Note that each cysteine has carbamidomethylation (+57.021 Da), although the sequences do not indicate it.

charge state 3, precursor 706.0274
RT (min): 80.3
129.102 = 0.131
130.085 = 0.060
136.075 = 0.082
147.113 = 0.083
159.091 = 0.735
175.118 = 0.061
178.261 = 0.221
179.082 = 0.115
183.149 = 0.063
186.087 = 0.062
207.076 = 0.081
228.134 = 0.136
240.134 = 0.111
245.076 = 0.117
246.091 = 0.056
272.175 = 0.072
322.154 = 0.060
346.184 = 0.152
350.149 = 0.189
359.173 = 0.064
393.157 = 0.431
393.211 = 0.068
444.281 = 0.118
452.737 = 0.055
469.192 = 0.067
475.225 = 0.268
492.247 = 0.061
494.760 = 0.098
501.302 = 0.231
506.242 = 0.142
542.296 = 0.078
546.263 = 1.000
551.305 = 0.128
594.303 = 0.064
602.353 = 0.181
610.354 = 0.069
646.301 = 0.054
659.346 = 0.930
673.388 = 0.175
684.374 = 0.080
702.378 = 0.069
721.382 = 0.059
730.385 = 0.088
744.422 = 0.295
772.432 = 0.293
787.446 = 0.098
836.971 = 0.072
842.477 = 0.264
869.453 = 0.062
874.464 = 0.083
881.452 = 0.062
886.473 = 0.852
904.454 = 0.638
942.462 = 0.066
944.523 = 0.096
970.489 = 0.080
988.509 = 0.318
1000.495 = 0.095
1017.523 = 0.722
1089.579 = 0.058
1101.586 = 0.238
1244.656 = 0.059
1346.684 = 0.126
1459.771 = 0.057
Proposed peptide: not identified
Measured neutral mass: 2115.060 Da

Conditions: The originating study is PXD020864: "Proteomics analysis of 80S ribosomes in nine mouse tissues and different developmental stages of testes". Taxon: Mus musculus. Conditions of this sample: material: kidney; time: adult; extract: 80S ribosome (monosome) proteins. Protease for the digest: trypsin. These are HCD spectra acquired on Orbitrap Fusion Lumos.